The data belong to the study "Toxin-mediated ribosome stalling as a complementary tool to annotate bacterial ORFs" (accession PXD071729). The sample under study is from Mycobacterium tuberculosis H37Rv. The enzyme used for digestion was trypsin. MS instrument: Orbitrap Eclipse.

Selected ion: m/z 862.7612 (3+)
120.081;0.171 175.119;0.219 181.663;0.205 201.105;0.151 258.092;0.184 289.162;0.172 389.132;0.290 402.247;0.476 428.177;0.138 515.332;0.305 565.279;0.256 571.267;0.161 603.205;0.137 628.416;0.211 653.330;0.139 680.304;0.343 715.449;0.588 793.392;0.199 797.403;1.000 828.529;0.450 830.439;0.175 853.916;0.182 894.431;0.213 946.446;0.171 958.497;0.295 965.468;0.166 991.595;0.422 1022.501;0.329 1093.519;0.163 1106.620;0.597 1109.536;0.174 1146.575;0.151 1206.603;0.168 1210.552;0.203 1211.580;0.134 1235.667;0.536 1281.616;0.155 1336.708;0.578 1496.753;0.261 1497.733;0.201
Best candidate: ESTGASTLQAFLVATSGATIDGSVM[Oxidation]R
Certainty: very high
Runners-up: -
Modified residues: oxidation on M25
Molecular formula: C108H180N30O41S
Precursor error: -1.0 ppm
Matched intensity: 33%
Backbone bonds with an ion: 13 of 25
Protein match: p-hydroxybenzoic acid--AMP ligase FadD22 (fadD22, P9WQ61)
Measured neutral mass: 2585.262 Da
Stretches of unproven order: E1-A10, G22-M25
Assignments: 120.081 imm. F; 175.119 y1; 428.177 b5-H2O; 565.279 y5; 680.304 y6; 793.392 y7; 830.439 y8-CH4SO; 894.431 y8; 946.446 b10; 958.497 y10-CH4SO; 965.468 y9; 1022.501 y10; 1093.519 b11; 1109.536 y11; 1146.575 y12-CH4SO; 1206.603 b12; 1210.552 y12; 1281.616 y13
Likely co-fragmented peptide: MPC[Carbamidomethyl]TEDYLSLILNR/2 at m/z 862.92, with 289.162 y2; 389.132 b3; 402.247 y3; 515.332 y4; 628.416 y5; 715.449 y6; 828.529 y7; 991.595 y8; 1106.620 y9; 1235.667 y10; 1336.708 y11; 1496.753 y12